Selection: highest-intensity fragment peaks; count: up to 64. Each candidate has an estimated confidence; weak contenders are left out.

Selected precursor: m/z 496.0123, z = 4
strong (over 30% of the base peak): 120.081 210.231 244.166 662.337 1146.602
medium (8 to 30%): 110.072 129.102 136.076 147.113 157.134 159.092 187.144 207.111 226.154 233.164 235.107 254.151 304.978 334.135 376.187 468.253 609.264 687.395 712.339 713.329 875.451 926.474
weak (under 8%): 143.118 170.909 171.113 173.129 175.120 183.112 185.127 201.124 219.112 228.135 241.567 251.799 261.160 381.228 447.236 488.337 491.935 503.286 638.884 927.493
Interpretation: FIDFAGAIGTLNVGHSHPK
P(correct): 0.99
Alternative assignments: nothing close
Modifications: none
Calculated monoisotopic mass: 1980.0217 Da
Precursor error: -0.8 ppm
Explained intensity: 59%
Protein match: Probable 4-aminobutyrate aminotransferase (gabT, P94427)
Position in protein: 49-67
Observed mass: 1980.020 Da
Ions assigned: 110.072 = H immonium, 120.081 = F immonium, 129.102 = y_1-H2O, 143.118 = int(IG-CO), 147.113 = y_1, 157.134 = int(AI-CO), 171.113 = int(IG), 185.127 = int(AI), 219.112 = int(FA), 226.154 = y_2-H2O, 228.135 = int(LN), 233.164 = a_2, 244.166 = y_2, 261.160 = b_2, 376.187 = b_3, 381.228 = y_3, 468.253 = y_4, 662.337 = y_6, 875.451 = y_8, 1146.602 = y_11

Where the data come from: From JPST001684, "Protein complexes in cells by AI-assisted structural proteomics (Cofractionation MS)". The sample under study is from Bacillus subtilis subsp. subtilis str. 168. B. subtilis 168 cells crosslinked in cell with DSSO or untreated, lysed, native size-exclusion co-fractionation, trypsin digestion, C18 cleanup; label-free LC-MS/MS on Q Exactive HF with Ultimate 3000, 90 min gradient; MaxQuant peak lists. Conditions of this sample: strain: 168. Proteolysis was carried out with trypsin.